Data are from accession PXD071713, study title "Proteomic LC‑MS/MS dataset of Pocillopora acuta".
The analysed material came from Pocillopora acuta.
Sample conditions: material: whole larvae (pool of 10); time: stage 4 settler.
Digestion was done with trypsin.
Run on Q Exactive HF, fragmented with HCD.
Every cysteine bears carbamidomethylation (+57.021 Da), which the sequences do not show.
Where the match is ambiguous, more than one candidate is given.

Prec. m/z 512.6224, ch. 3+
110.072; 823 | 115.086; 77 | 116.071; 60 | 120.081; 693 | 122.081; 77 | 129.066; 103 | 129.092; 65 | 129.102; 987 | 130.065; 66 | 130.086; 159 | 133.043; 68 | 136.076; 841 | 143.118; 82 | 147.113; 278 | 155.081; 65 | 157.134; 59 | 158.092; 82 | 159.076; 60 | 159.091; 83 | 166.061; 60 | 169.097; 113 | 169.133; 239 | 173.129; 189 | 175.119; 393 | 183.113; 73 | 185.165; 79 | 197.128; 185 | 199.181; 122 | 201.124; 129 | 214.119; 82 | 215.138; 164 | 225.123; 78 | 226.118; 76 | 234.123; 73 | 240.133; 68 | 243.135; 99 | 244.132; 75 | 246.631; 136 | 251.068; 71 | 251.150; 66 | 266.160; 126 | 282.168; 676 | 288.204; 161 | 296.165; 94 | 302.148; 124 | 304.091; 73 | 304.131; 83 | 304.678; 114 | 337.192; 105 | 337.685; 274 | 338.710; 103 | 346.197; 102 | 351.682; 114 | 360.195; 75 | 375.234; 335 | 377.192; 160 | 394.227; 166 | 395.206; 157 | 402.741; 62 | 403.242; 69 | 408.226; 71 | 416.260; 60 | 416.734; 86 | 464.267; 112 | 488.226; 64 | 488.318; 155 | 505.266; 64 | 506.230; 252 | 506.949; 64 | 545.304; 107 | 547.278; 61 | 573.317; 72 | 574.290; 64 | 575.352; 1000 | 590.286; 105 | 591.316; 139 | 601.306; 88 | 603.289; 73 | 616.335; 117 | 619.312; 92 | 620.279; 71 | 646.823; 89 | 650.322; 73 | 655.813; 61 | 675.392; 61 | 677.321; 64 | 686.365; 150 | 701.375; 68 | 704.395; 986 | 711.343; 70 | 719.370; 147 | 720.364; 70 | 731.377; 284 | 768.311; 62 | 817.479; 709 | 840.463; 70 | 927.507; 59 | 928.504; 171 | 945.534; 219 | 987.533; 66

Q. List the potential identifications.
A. HKEPVQLESLSIR, confident

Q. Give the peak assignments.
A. 110.072 (immonium H), 158.092 (y1-NH3), 169.133 (int. PV-CO), 173.129 (int. SL-CO), 175.119 (y1), 183.113 (int. SL-H2O), 197.128 (int. PV), 201.124 (int. SL), 215.138 (int. LE-CO), 225.123 (int. LE-H2O), 243.135 (int. LE), 246.631 (b4²⁺), 266.160 (b2), 288.204 (y2), 296.165 (b5²⁺), 351.682 (b6-NH3²⁺), 360.195 (b6²⁺), 375.234 (y3), 377.192 (b3-H2O), 395.206 (b3), 408.226 (b7-NH3²⁺), 416.734 (b7²⁺), 464.267 (y8-H2O²⁺), 488.318 (y4), 506.949 (precursor-NH3³⁺), 573.317 (b5-H2O), 574.290 (b5-NH3), 575.352 (y5), 591.316 (b5), 701.375 (b6-H2O), 704.395 (y6), 719.370 (b6), 817.479 (y7), 928.504 (y8-NH3), 945.534 (y8)